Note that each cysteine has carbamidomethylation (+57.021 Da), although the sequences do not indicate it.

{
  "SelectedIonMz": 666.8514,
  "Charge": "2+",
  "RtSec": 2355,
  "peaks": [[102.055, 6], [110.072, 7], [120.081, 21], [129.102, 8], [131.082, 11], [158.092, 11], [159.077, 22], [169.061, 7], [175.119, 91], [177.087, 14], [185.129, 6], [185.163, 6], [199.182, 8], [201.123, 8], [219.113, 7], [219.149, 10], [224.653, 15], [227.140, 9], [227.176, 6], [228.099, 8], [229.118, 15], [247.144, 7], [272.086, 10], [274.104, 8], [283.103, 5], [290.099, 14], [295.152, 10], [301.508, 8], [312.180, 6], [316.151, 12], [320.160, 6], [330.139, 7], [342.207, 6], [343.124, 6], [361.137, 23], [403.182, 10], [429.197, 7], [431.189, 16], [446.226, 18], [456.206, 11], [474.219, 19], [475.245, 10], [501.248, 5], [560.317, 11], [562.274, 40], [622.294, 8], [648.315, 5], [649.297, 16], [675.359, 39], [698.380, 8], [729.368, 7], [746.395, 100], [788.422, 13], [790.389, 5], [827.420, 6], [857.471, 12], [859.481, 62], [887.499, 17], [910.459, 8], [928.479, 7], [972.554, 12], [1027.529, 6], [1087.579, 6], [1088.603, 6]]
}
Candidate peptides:
1. ASSDLIALSYHR [secure]
PTMs: none
Precursor error: +3.7 ppm
Backbone bonds with an ion: 10 of 11
Species: Streptomyces peucetius
Observed mass: 1331.688 Da
Order not fixed by the main ion series: A1-S2
Peak assignments:
| m/z | ion |
|---|---|
| 110.072 | imm(H) |
| 131.082 | a2 |
| 158.092 | y1-NH3 |
| 159.077 | b2 |
| 175.119 | y1 |
| 185.129 | internal-IA |
| 199.182 | internal-LI-CO |
| 201.123 | internal-LS |
| 227.176 | internal-LI |
| 228.099 | b3-H2O |
| 229.118 | internal-DL |
| 272.086 | internal-SSD-H2O |
| 290.099 | internal-SSD |
| 295.152 | y2-NH3 |
| 312.180 | y2 |
| 316.151 | internal-SDL |
| 343.124 | b4-H2O |
| 361.137 | b4 |
| 403.182 | internal-SSDL |
| 446.226 | a5 |
| 456.206 | b5-H2O |
| 474.219 | b5 |
| 475.245 | y3 |
| 501.248 | internal-LSYH |
| 562.274 | y4 |
| 675.359 | y5 |
| 729.368 | y6-NH3 |
| 746.395 | y6 |
| 859.481 | y7 |
| 972.554 | y8 |
| 1087.579 | y9 |

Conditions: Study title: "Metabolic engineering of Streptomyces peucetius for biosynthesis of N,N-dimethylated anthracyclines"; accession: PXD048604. Source species: Streptomyces peucetius subsp. caesius. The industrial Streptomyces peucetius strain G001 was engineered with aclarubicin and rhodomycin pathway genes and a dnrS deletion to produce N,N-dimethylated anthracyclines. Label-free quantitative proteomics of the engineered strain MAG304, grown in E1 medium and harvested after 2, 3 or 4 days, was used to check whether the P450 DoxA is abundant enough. The proteins were cleaved with trypsin. Acquisition details: instrument Q Exactive HF, fragmentation HCD.